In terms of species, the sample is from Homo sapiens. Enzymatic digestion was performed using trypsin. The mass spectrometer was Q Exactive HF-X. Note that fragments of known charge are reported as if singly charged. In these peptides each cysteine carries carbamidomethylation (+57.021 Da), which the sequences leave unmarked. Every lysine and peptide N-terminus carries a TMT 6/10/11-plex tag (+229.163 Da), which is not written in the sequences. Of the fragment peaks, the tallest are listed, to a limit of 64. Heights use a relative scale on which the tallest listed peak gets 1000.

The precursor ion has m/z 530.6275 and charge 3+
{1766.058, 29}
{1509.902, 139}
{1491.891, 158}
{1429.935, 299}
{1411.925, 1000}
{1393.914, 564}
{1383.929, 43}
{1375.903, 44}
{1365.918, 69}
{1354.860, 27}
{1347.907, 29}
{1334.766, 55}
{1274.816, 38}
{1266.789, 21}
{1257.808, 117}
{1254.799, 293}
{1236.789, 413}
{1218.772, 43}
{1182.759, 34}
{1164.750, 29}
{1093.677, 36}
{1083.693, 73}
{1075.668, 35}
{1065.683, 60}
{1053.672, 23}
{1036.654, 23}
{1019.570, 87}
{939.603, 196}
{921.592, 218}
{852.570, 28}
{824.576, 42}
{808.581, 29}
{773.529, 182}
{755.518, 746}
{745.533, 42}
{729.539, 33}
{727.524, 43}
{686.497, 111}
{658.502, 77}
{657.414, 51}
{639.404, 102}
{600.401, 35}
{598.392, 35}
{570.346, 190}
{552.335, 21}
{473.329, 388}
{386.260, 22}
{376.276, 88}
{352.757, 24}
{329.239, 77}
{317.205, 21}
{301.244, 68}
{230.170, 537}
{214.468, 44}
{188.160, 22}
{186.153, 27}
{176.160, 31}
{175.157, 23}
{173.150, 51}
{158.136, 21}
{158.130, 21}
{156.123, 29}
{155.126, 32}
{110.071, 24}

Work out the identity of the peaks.
  230.17 intact tag
  301.24 a1+
  329.24 b1+
  376.28 y1+
  473.33 y2+
  639.40 y4-H3PO4+
  658.50 a2+
  686.50 b2+
  755.52 b3-H3PO4+
  852.57 b4-H3PO4+
  1019.57 b5-H3PO4+

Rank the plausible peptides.
1) VKS[+79.9663]PS[+79.9663]PK - 99%